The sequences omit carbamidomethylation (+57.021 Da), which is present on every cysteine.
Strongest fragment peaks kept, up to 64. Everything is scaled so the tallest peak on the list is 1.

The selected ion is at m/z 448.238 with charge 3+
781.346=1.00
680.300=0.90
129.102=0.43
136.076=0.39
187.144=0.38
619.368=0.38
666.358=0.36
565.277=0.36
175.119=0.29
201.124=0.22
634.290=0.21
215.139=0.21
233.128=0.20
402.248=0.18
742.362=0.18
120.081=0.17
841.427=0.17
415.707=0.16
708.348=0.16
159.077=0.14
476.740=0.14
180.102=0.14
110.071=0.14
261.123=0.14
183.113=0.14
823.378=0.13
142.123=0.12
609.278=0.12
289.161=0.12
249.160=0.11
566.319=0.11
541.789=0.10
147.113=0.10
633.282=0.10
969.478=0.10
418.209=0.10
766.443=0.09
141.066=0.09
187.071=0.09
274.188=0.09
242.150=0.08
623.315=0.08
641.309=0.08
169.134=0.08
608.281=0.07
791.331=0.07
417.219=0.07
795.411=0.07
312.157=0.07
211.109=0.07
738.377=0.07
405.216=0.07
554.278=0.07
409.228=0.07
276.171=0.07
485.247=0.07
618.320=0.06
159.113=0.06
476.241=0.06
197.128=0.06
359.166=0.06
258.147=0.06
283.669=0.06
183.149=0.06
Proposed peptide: PYIQVTSHQNR - 90%
PTMs: none | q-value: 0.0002 | From protein: Ubiquitin-like modifier-activating enzyme 1 (Uba1, Q02053) | Residues: 541-551 | Neutral mass: 1341.692 Da | Cleavage: one end was not made by the enzyme | Stretches of unproven order: none
What each peak is:
- 110.071: immonium H
- 136.076: immonium Y
- 175.119: y1
- 233.128: a2
- 261.123: b2
- 289.161: y2
- 312.157: y5-H2O(2+)
- 405.216: internal YIQ
- 417.219: y3
- 476.241: y8-H2O(2+)
- 485.247: y8(2+)
- 541.789: y9(2+)
- 554.278: y4
- 623.315: y10(2+)
- 641.309: y5
- 742.362: y6
- 841.427: y7
- 969.478: y8

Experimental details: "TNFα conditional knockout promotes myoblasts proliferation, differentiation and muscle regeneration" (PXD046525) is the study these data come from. Taxon: Mus musculus. The sample: material: primary myoblasts; genotype: floxed control (Tnf flox); time: 2 days differentiation; extract: cytoplasmic protein fraction. The proteins underwent trypsin digestion. Which instrument and fragmentation? Orbitrap Exploris 480 and HCD.